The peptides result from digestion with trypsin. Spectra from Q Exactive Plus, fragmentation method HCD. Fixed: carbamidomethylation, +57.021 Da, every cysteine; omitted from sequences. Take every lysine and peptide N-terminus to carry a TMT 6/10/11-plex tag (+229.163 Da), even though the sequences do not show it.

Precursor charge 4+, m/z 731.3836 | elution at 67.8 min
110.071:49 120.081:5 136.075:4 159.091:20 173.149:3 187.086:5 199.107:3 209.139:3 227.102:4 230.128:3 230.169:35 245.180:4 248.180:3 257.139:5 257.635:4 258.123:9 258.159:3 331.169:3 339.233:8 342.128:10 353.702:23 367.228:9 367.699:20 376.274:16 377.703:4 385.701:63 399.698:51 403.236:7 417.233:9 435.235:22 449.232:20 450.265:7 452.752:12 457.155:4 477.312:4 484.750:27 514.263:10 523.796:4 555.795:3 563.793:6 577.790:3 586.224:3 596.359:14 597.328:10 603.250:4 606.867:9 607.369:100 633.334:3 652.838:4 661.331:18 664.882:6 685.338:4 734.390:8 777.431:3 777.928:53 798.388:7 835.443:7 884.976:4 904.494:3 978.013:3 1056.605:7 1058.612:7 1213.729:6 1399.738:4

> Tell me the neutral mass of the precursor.
2921.505 Da, found by subtracting 1.00728 from the m/z and multiplying the difference by 4.

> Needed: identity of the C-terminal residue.
Lysine, written K.

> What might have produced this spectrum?
1. HM[+15.9949]FHVAWVDPEDPYKGYK: 99%

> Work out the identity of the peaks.
y1 = 376.274, y3 = 596.359, y4^2 = 477.312, y6 = 1213.729, y6^2 = 607.369, y7^2 = 664.882, y9^2 = 777.928, y10^2 = 835.443, y11^2 = 884.976, y12^2 = 978.013, b1 = 367.228, b2 = 514.263, b2^2 = 257.635, b3 = 661.331, b3^2 = 331.169, b4 = 798.388, b4^2 = 399.698, b5^2 = 449.232, b6^2 = 484.750, b7^2 = 577.790, b2-CH4SO = 450.265, b3-CH4SO = 597.328, b4-CH4SO = 734.390, b6-CH4SO = 904.494, a1 = 339.233, a3 = 633.334, internal PE-CO = 199.107, internal PE = 227.102, internal AW-CO = 230.128, internal AW = 258.123, internal DPE = 342.128, internal DPED = 457.155, imm. H = 110.071, imm. F = 120.081, imm. Y = 136.075, imm. W = 159.091, intact tag = 230.169

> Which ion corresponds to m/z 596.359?
The annotation at m/z 596.359 is y3, which stands for the last 3 residues (GYK), charge 1+.

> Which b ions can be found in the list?
b1, b2, b3, b4, b5, b6 and b7.

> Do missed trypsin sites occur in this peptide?
The peptide has 1, after K15.